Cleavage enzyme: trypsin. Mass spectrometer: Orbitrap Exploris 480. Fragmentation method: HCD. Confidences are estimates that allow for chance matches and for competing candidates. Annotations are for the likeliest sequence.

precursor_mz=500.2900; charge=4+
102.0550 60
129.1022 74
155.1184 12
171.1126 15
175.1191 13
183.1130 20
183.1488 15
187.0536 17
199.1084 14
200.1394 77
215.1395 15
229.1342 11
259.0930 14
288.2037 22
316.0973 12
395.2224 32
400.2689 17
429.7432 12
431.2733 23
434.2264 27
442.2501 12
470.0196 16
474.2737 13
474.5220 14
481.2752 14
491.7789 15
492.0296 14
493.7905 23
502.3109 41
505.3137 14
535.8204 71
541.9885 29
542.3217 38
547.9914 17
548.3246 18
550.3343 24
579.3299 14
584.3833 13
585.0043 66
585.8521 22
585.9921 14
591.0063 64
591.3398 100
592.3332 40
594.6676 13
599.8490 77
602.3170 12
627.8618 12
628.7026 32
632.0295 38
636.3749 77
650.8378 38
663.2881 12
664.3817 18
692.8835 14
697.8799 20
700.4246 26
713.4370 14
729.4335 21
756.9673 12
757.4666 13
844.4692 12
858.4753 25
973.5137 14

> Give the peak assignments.
y15+++ M+1 at 591.3398, a2 at 200.1394, y11++ at 636.3749, y1-H2O at 129.1022, y15+++ at 591.0063, Imm-E at 102.0550, y4 at 502.3109, y16+++ at 628.7026, y12++ at 700.4246, y7 at 858.4753, y9++ at 550.3343, y3 at 431.2733, y8++ at 493.7905, y10++ at 585.8521, y6 at 729.4335, y14+++ M+1 at 548.3246, y14+++ at 547.9914, y13++ M+1 at 757.4666, y7++ at 429.7432, y13++ at 756.9673, y11-NH3++ at 627.8618

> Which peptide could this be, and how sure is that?
NLEELKTALKENLAQRK
P(correct): 0.99

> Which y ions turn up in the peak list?
y3, y4, y6, y7, y8, y9, y10, y11, y12, y13, y14, y15 and y16.

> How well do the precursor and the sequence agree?
That is an error of +2.0 ppm, since the calculated m/z is 500.2890.